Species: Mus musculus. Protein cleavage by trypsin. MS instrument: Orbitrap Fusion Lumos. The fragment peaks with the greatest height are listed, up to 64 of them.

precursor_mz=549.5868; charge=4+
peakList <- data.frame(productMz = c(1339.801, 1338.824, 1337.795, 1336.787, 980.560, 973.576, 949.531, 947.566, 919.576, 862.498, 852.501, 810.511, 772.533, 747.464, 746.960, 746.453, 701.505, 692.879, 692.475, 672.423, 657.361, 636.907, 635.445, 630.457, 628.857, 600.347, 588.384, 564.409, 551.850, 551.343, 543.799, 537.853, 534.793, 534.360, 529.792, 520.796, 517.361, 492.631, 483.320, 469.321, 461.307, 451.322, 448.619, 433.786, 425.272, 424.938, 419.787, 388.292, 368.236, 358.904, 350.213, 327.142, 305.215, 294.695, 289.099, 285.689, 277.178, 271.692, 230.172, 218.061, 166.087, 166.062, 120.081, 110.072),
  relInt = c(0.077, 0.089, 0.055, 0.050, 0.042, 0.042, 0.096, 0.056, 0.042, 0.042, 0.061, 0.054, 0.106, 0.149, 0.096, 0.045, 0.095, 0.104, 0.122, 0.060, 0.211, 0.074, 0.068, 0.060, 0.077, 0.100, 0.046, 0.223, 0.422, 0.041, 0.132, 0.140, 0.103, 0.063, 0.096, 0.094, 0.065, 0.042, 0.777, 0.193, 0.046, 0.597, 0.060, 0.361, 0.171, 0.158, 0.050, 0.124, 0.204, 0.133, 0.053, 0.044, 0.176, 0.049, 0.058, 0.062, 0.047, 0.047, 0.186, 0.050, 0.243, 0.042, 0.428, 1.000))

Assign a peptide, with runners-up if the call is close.
(tmtpro)-K(tmtpro)EVHLGAC(cam)GALK(tmtpro) (prob. 0.99)

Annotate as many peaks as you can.
110.072 [Imm-H]; 483.320 [b3++]; 451.322 [y1]; 551.850 [b4++]; 433.786 [b2++]; 564.409 [y2]; 368.236 [b4+++]; 305.215 [tag ion]; 425.272 [b2-NH3++]; 424.938 [b6+++]; 636.907 [b6++]; 635.445 [y3]; 852.501 [y5]; 672.423 [b7++]; 448.619 [b7+++]; 289.099 [internal GAC(cam)]; 218.061 [internal C(cam)G]; 980.560 [y7]

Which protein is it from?
Catenin delta-1 (Ctnnd1, P30999), residues 422 to 433; it is shared, with other genes numbering 2.

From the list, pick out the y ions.
y1, y2, y3, y5 and y7.